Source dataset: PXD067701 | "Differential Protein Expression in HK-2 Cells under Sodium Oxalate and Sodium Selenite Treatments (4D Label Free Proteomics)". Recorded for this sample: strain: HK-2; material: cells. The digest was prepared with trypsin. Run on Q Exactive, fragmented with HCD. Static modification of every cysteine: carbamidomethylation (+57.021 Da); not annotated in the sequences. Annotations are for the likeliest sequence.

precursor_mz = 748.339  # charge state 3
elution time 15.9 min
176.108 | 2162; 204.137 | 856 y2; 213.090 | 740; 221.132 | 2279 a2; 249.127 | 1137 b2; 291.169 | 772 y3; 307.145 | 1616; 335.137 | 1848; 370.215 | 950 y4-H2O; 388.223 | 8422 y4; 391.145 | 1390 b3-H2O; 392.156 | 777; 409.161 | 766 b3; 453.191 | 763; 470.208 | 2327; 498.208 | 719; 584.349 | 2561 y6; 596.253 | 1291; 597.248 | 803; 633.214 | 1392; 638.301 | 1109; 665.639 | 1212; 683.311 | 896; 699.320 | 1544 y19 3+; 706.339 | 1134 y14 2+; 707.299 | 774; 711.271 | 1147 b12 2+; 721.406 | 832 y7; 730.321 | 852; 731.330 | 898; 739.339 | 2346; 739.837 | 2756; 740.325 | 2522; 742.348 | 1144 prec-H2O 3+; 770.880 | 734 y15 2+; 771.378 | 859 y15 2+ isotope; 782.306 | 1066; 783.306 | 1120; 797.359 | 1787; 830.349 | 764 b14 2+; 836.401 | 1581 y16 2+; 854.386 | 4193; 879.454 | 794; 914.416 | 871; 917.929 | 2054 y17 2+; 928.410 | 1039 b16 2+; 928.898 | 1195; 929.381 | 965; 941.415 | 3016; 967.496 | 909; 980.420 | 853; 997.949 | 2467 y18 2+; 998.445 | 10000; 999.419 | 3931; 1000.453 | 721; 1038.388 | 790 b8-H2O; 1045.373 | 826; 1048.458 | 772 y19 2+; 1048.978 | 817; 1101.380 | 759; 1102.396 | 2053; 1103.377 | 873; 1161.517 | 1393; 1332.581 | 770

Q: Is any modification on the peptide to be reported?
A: No, there is none to report.

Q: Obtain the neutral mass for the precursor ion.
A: Mass (neutral) 2241.995 Da, computed as (m/z − 1.00728) × 3.

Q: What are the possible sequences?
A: {"FTCYMEHSGNHGTHPVPSGK": 0.99}